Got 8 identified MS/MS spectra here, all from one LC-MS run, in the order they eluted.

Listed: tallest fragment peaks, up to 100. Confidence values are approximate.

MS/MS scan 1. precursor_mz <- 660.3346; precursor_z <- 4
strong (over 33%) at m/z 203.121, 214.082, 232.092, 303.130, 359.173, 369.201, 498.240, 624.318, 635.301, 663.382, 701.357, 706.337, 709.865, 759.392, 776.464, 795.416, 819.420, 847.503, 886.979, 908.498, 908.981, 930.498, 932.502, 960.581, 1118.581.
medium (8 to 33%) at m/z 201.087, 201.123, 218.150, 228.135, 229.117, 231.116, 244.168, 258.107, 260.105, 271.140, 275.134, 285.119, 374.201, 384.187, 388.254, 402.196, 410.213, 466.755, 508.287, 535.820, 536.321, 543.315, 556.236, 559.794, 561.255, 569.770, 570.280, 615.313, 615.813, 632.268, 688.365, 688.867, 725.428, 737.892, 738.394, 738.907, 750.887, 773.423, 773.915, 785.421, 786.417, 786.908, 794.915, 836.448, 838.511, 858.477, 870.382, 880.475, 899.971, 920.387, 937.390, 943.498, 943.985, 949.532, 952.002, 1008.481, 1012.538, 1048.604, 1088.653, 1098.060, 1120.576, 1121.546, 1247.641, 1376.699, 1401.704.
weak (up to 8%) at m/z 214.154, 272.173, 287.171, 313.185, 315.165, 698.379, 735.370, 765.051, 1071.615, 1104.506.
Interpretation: SSGAVGNYSGGLAVK(carb)EWLLAHEGHR
How sure: 99%
Other possibilities: n/a
Elemental formula: C115H176N36O36
Marked peaks: [(706.34, "y6"), (819.42, "y7"), (635.30, "y5"), (303.13, "b4"), (1118.58, "y9"), (624.32, "y10^2"), (709.87, "y11^2"), (795.42, "y13^2 M+1"), (214.08, "b3-H2O"), (701.36, "y11-NH3^2"), (932.50, "y8"), (908.50, "y16^2"), (232.09, "b3"), (369.20, "y3"), (498.24, "y4"), (759.39, "y12^2"), (402.20, "b5"), (794.92, "y13^2"), (952.00, "y17^2"), (786.42, "y13-NH3^2"), (1247.64, "y10"), (937.39, "b11"), (750.89, "y12-NH3^2"), (899.97, "y16-NH3^2"), (275.13, "a4"), (920.39, "b11-NH3"), (559.79, "y9^2"), (384.19, "b5-H2O"), (228.14, "int. GAV"), (556.24, "b7-NH3"), (285.12, "b4-H2O"), (943.50, "y17-NH3^2"), (410.21, "y7^2"), (374.20, "a5"), (1401.70, "y11-NH3"), (615.81, "y10-NH3^2"), (615.31, "y10-H2O^2"), (466.76, "y8^2"), (271.14, "int. VGN"), (1104.51, "b13-NH3"), (315.17, "int. SGAV")]

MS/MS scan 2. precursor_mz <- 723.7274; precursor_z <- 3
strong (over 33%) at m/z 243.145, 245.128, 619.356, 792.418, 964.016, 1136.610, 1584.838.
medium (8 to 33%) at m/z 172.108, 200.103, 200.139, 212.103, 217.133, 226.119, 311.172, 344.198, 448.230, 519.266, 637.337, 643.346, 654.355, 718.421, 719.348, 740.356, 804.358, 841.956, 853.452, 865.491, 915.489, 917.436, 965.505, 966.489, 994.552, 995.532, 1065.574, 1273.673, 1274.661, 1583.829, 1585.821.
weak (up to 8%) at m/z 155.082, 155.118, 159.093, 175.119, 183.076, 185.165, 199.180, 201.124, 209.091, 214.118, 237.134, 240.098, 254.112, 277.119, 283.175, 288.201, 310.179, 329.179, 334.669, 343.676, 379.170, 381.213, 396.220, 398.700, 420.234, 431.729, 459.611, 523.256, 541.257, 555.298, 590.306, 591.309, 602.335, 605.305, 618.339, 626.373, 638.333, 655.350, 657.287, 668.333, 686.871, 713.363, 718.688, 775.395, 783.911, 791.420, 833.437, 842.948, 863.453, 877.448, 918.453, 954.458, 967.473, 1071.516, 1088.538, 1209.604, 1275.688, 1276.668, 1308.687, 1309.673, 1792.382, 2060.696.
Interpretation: (carb)-AKPFVPNVHAAEFVPSFLR
How sure: 95%
Other possibilities: n/a
Elemental formula: C103H153N27O25
Marked peaks: [(792.42, "y14^2"), (245.13, "int. PF"), (964.02, "y17^2"), (243.15, "b2"), (619.36, "y5"), (1136.61, "y10"), (1584.84, "y14 M+1"), (217.13, "int. PF-CO"), (1065.57, "y9"), (1583.83, "y14"), (1273.67, "y11"), (841.96, "y15^2"), (344.20, "int. PFV"), (311.17, "int. VPN"), (226.12, "b2-NH3"), (212.10, "int. PN"), (865.49, "y7"), (519.27, "int. PNVHA"), (718.42, "y6"), (637.34, "y11^2"), (915.49, "y16^2"), (448.23, "int. PNVH"), (175.12, "y1"), (310.18, "y5^2"), (602.34, "y5-NH3"), (783.91, "y14-NH3^2"), (686.87, "y12^2"), (833.44, "y15-NH3^2"), (288.20, "y2"), (590.31, "int. PNVHAA"), (237.13, "int. VH"), (277.12, "int. EF"), (214.12, "int. NV")]

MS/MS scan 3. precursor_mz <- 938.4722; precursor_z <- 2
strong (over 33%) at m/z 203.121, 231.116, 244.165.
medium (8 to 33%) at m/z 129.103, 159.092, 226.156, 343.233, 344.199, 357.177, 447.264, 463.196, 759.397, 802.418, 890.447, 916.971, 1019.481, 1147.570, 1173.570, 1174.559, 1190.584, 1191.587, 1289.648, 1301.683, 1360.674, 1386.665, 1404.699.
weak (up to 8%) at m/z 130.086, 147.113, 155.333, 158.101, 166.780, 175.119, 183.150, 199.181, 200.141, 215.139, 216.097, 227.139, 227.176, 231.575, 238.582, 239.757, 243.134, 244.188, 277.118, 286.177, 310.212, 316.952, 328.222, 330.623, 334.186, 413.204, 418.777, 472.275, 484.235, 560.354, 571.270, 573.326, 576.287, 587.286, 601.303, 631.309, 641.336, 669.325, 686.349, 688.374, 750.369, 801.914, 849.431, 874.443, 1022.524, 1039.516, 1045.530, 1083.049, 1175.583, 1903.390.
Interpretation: MVLENVK(carb)EMWTEVPK
How sure: 99%
Other possibilities: n/a
Elemental formula: C83H134N20O25S2
Marked peaks: [(244.17, "y2"), (203.12, "a2"), (231.12, "b2"), (344.20, "b3"), (357.18, "int. LEN"), (1191.59, "y9 M+1"), (1019.48, "y8"), (890.45, "y7"), (129.10, "y1-H2O"), (1190.58, "y9"), (159.09, "imm W"), (343.23, "y3"), (1173.57, "y9-NH3"), (226.16, "y2-H2O"), (1386.67, "b11-H2O"), (1289.65, "y10"), (759.40, "y6"), (686.35, "b6"), (147.11, "y1"), (215.14, "int. LE-CO"), (573.33, "y5"), (472.28, "y4"), (669.33, "b6-NH3"), (243.13, "int. LE"), (587.29, "b5"), (227.14, "y2-NH3"), (130.09, "y1-NH3")]

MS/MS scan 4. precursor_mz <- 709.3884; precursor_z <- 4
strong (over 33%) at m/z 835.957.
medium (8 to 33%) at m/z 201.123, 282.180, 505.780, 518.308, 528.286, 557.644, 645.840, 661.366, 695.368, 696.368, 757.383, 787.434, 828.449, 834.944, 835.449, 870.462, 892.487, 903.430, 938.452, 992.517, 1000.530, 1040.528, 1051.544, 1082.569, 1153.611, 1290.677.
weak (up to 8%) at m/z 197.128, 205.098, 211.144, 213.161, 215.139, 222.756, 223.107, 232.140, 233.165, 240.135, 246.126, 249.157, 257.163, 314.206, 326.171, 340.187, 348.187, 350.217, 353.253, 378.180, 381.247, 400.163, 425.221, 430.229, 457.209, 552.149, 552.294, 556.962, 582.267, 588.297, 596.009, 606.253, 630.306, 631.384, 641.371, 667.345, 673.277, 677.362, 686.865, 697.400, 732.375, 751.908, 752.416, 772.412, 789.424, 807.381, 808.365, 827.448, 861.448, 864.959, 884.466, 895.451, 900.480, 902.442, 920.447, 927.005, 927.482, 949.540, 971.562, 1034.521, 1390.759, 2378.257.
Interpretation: (carb)-TGSGKTLSYLLPAIVHINHQPFLER
How sure: 90%
Other possibilities: n/a
Elemental formula: C129H204N36O36
Marked peaks: [(835.96, "y14^2"), (661.37, "y5"), (557.64, "y14^3"), (645.84, "y10^2"), (1040.53, "y8"), (787.43, "y13^2"), (1290.68, "y10"), (282.18, "int. LPA"), (695.37, "y11^2"), (1153.61, "y9"), (518.31, "int. PAIVH"), (938.45, "b9"), (1051.54, "b10"), (757.38, "b8-H2O"), (201.12, "int. LS"), (892.49, "y15^2"), (772.41, "y6-NH3"), (920.45, "b9-H2O"), (789.42, "y6"), (381.25, "int. PAIV"), (752.42, "y12^2 M+1"), (1034.52, "b10-NH3"), (215.14, "int. TL"), (751.91, "y12^2"), (827.45, "y14-NH3^2"), (457.21, "b5-NH3"), (197.13, "int. TL-H2O"), (686.87, "y11-NH3^2"), (211.14, "int. LP"), (350.22, "int. IVH"), (213.16, "int. IV")]

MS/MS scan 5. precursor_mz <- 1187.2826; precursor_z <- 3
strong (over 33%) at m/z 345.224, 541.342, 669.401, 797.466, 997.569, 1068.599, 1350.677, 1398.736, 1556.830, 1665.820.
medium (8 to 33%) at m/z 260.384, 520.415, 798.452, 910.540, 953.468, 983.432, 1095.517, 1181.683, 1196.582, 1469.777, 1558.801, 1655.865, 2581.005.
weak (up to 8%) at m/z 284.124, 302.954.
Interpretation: IQDISC(cam)QHAALLSLDPAAVSAGC(cam)LASLQQPVGIR
How sure: 90%
Other possibilities: n/a
Elemental formula: C152H255N45O49S2
Marked peaks: [(541.34, "y5"), (1398.74, "y13"), (997.57, "y9"), (1068.60, "y10"), (1556.83, "y15"), (797.47, "y7"), (1665.82, "b15"), (1350.68, "b12"), (669.40, "y6"), (345.22, "y3"), (1558.80, "b30^2"), (1655.87, "y16"), (1181.68, "y11"), (1469.78, "y14"), (910.54, "y8"), (284.12, "int. DPA")]

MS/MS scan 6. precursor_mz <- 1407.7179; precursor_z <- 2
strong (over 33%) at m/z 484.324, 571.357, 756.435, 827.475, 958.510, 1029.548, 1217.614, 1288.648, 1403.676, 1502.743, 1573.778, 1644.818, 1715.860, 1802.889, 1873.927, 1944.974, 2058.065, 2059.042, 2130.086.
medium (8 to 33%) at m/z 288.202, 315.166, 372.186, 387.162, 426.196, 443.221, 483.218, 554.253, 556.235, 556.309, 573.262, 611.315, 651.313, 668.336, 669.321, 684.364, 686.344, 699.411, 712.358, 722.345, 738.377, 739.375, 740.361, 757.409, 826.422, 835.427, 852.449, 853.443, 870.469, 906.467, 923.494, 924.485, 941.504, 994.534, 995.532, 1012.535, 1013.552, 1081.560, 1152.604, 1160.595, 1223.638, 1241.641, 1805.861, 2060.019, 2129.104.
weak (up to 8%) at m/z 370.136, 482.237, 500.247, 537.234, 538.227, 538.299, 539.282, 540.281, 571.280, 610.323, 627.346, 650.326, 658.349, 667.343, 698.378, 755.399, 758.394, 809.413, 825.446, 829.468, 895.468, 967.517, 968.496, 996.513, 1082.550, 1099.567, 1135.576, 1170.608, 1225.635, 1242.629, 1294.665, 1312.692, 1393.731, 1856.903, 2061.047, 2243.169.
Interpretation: SVQSGNLALAASAAAVDAGMAMAGQSPVLR
How sure: 99%
Other possibilities: n/a
Elemental formula: C117H200N36O40S2
Marked peaks: [(1403.68, "y14"), (1802.89, "y19"), (1644.82, "y17"), (1873.93, "y20"), (1573.78, "y16"), (1288.65, "y13"), (1944.97, "y21"), (1502.74, "y15"), (756.44, "y7"), (1217.61, "y12"), (484.32, "y4"), (827.48, "y8"), (1715.86, "y18"), (571.36, "y5"), (2058.07, "y22"), (958.51, "y9"), (1029.55, "y10"), (740.36, "b8-NH3"), (668.34, "b7-H2O"), (686.34, "b7"), (739.38, "b8-H2O"), (2129.10, "y23"), (941.50, "b10"), (853.44, "b9-NH3"), (924.49, "b10-NH3"), (1012.54, "b11"), (870.47, "b9"), (669.32, "b7-NH3"), (1160.60, "y11"), (995.53, "b11-H2O M+1"), (923.49, "b10-H2O"), (994.53, "b11-H2O"), (852.45, "b9-H2O"), (372.19, "int. VQSG"), (288.20, "y2"), (1241.64, "b14"), (1152.60, "b13-H2O"), (573.26, "b6"), (699.41, "y6"), (1223.64, "b14-H2O"), (556.24, "b6-NH3"), (315.17, "b3"), (387.16, "int. QSGN"), (1081.56, "b12-H2O"), (1312.69, "b15"), (1099.57, "b12"), (1856.90, "b21"), (1082.55, "b12-NH3"), (1170.61, "b13"), (658.35, "a7"), (1294.67, "b15-H2O"), (1393.73, "b16-H2O")]

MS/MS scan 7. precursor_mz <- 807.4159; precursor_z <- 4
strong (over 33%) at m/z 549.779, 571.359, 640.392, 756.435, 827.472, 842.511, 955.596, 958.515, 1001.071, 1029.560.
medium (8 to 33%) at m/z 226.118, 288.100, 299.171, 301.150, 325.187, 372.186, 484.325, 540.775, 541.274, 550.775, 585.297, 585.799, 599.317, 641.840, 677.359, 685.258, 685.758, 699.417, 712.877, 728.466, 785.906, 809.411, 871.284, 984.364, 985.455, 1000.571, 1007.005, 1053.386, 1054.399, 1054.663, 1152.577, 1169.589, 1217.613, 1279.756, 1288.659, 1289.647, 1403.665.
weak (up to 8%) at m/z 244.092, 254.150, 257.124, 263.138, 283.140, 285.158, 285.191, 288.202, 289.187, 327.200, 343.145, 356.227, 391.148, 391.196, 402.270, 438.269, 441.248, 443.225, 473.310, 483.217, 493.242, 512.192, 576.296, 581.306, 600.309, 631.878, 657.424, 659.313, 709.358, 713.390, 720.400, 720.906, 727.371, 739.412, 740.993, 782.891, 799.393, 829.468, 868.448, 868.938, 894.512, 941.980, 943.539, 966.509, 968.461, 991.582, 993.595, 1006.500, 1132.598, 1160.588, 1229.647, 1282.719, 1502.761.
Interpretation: QAVNSVQSGNLALAASAAAVDAGMAMAGQSPVLR
How sure: 98%
Other possibilities: n/a
Elemental formula: C134H228N42O46S2
Marked peaks: [(756.44, "y7"), (827.47, "y8"), (958.52, "y9"), (1029.56, "y10"), (571.36, "y5"), (1217.61, "y12"), (1403.67, "y14"), (484.33, "y4"), (1169.59, "b12"), (699.42, "y6"), (985.46, "b10"), (299.17, "b3"), (599.32, "b6"), (372.19, "int. AVNS"), (1288.66, "y13"), (301.15, "int. VNS"), (1152.58, "b12-NH3"), (244.09, "int. DAG"), (483.22, "b5-NH3"), (709.36, "b7-H2O"), (739.41, "y7-NH3"), (257.12, "int. AGQ"), (1160.59, "y11"), (727.37, "b7"), (285.16, "int. AVN"), (283.14, "int. VNS-H2O"), (288.20, "y2"), (968.46, "b10-NH3"), (391.15, "int. GMAM"), (600.31, "y12-H2O^2"), (581.31, "b6-H2O"), (1502.76, "y15"), (327.20, "int. ALAA")]

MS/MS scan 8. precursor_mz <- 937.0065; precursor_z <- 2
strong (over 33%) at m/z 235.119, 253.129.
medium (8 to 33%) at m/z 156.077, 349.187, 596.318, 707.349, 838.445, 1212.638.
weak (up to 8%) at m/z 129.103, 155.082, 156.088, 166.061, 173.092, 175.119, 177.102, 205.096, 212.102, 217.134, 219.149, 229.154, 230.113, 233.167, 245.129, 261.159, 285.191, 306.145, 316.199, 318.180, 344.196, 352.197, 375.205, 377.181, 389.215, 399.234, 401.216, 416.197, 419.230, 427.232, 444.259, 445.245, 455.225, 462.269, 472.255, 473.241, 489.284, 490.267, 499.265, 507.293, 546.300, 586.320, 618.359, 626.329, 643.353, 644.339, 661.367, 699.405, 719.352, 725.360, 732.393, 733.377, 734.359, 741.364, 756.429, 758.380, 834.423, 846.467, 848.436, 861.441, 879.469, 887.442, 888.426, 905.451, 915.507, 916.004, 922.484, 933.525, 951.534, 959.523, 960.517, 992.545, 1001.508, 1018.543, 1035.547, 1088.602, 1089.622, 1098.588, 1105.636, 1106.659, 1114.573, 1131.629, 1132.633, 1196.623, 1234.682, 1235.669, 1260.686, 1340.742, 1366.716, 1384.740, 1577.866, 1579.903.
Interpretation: ATGFLK(carb)NFLIEPFVPH
How sure: 99%
Other possibilities: n/a
Elemental formula: C91H133N21O22
Marked peaks: [(253.13, "y2"), (235.12, "y2-H2O"), (596.32, "y5"), (156.08, "y1"), (707.35, "y6-H2O"), (1212.64, "y10"), (349.19, "a4"), (838.45, "y7"), (951.53, "y8"), (490.27, "b5"), (725.36, "y6"), (344.20, "int. PFV"), (377.18, "b4"), (472.26, "b5-H2O"), (212.10, "b3-H2O"), (905.45, "b8-NH3"), (1366.72, "y11-NH3"), (375.21, "int. NFL"), (352.20, "y3"), (245.13, "int. PF"), (644.34, "b6-NH3"), (1098.59, "y9"), (462.27, "a5"), (1018.54, "b9-NH3"), (306.15, "int. TGF"), (173.09, "b2"), (473.24, "int. EPFV"), (318.18, "int. GFL"), (419.23, "int. TGFL"), (217.13, "int. PF-CO"), (230.11, "b3"), (205.10, "int. GF"), (1132.63, "b10-NH3 M+1"), (758.38, "b7-NH3"), (546.30, "int. FLK(carb)N"), (922.48, "b8"), (1131.63, "b10-NH3"), (155.08, "b2-H2O"), (661.37, "b6"), (177.10, "int. GF-CO"), (643.35, "b6-H2O"), (261.16, "int. FL"), (489.28, "int. GFLK(carb)"), (399.23, "int. LK(carb)N"), (499.27, "y4"), (285.19, "int. LK(carb)"), (233.17, "int. FL-CO"), (933.53, "y8-H2O")]

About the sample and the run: The sample comes from Homo sapiens. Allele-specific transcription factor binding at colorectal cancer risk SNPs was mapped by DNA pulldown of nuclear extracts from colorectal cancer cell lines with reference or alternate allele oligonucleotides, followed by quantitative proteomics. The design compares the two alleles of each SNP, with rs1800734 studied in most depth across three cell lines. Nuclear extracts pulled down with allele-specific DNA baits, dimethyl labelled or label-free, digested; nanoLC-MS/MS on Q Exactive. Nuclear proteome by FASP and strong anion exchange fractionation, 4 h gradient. Sample details: strain: LoVo. Ion dissociation was performed by HCD.